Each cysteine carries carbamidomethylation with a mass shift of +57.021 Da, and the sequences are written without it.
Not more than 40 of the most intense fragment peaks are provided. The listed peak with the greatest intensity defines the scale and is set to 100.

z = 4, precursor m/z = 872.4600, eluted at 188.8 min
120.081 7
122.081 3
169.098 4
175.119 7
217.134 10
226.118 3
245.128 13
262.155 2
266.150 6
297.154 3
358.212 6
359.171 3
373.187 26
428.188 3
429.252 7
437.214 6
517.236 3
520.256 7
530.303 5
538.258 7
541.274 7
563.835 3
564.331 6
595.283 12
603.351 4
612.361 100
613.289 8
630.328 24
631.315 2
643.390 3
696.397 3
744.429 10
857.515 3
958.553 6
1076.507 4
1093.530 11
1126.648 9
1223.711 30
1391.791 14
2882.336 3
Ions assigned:
| m/z | ion |
|---|---|
| 175.119 | y1 |
| 530.303 | y4 |
| 643.390 | y5 |
| 744.429 | y6 |
| 857.515 | y7 |
| 958.553 | y8 |
| 1126.648 | y10 |
| 563.835 | y10++ |
| 1223.711 | y11 |
| 612.361 | y11++ |
| 1391.791 | y13 |
| 696.397 | y13++ |
| 517.236 | b5 |
| 630.328 | b6 |
| 603.351 | y11-H2O++ |
| 613.289 | b6-NH3 |
| 245.128 | a3 |
| 169.098 | int PA |
| 226.118 | int QP |
| 266.150 | int PAP |
| 297.154 | int QPA |
| 358.212 | int PFL |
| 359.171 | int NPF |
| 373.187 | int PFQ |
| 437.214 | int PGGGPA |
| 541.274 | int PFQPA |
| 120.081 | immonium F |
ID: ASNPFLPGGGPATGPSVTNPFQPAPPATLTLNQLR at M+1 (strong, 85%); or anything else (very weak, 15%)
Mods: none
Chemical formula: C157H245N43O47
Bonds covered: 11 of 34
Measured neutral mass: 3485.811 Da (M+1 peak)
Order taken from the database: A1-F5, P7-Q22, P23-A24, P26-A27, N32-L34

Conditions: Taxonomy: Homo sapiens. Conditions of this sample: material: prostate tissue, FFPE radical prostatectomy; method: Super-SILAC spike-in standard, Q Exactive; extract: whole cell protein extract, FASP digest, SAX fractionation. Proteins were digested with trypsin. The fragmentation method was HCD.